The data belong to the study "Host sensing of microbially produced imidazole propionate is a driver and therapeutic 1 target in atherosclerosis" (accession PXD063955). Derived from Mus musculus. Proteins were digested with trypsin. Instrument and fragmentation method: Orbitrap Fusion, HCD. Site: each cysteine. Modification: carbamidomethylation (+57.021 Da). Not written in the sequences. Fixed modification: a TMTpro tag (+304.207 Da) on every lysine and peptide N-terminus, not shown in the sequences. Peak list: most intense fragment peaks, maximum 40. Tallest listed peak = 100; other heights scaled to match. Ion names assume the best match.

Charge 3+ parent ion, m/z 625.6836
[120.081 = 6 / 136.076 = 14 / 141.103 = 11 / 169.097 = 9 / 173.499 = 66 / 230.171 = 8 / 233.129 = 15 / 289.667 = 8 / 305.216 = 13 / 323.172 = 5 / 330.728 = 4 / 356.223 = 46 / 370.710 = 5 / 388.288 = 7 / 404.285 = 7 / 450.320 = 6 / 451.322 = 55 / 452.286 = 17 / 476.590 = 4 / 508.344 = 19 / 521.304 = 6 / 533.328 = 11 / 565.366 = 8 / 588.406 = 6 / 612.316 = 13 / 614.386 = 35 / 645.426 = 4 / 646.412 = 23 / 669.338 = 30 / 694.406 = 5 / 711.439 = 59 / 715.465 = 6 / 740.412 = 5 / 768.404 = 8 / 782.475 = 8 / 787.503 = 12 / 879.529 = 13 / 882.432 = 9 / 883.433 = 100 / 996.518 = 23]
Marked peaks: 451.322 = y1 +K | 614.386 = y2 +Y | 711.439 = y3 +P | 356.223 = y3++ | 782.475 = y4 +A | 879.529 = y5 +P | 452.286 = b1 +F | 612.316 = b2 +C | 669.338 = b3 +G | 768.404 = b4 +V | 883.433 = b5 +D | 996.518 = b6 +L | 694.406 = y3-NH3 | 740.412 = a4 | 141.103 = internal PA-CO | 169.097 = internal PA | 120.081 = imm. F | 136.076 = imm. Y | 305.216 = tag ion
Proposed sequence: FCGVDLPAPYK (prob. 0.99)
Elemental formula: C75[13C]14H137N15[15N]4O22S | Calculated mass: 1874.0257 Da | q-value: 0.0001 | Source protein: tRNA pseudouridine synthase Pus10 (Pus10, Q9D3U0) | Taxon: Mus musculus | Measured neutral mass: 1874.029 Da | Residues whose order the peaks leave open: none